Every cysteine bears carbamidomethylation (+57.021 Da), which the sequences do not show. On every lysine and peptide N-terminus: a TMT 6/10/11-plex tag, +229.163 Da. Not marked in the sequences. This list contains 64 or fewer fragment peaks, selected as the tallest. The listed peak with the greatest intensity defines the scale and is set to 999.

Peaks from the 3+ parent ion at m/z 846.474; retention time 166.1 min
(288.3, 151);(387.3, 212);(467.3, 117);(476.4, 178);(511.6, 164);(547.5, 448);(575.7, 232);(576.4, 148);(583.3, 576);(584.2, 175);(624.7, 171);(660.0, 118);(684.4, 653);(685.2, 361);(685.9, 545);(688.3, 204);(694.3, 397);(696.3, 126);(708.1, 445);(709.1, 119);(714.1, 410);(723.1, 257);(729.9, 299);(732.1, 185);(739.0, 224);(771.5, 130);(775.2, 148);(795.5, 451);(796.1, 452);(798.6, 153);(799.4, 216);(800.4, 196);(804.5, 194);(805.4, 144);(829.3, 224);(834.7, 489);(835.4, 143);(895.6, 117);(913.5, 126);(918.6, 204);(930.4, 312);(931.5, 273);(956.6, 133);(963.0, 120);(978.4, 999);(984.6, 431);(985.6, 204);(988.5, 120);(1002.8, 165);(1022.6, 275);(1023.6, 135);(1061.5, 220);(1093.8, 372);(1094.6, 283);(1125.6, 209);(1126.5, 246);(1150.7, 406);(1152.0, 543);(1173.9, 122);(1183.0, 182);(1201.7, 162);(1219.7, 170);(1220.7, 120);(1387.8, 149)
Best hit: LDILPLGAAGPAGTMMDTPVVLR (prob. 99%)
Chemical formula: C110[13C]4H194N27[15N]O32S2
Monoisotopic mass: 2536.3960 Da
Matched intensity: 46%
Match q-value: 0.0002
Organism: Paratrimastix pyriformis
Order not shown by the fragments: L1-A8, G13-T14, D17-T18, P19-V20, L22-R23
Fragment assignments: 288.3 (y2), 387.3 (y3), 547.5 (b9²⁺), 583.3 (y5), 584.2 (y5 13C), 624.7 (b11²⁺), 660.0 (b12²⁺), 684.4 (y6 or b4), 694.3 (y13²⁺), 723.1 (y14²⁺), 729.9 (b14-H2O²⁺), 739.0 (b14²⁺), 795.5 (b15-H2O²⁺), 799.4 (y7), 804.5 (b15²⁺), 918.6 (b17-H2O²⁺ or y19-H2O²⁺), 930.4 (y8), 978.4 (b18²⁺), 1022.6 (b8), 1023.6 (b8 13C), 1061.5 (y9), 1125.6 (b21²⁺), 1150.7 (b10), 1219.7 (y11 or a11), 1387.8 (y13)

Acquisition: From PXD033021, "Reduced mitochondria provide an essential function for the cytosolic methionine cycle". The biological source of the sample is Paratrimastix pyriformis. Enzymatic digestion was performed using trypsin. Instrument: Orbitrap Fusion (fragmentation by CID). Fragment masses are of low resolution, good to about 0.5 m/z.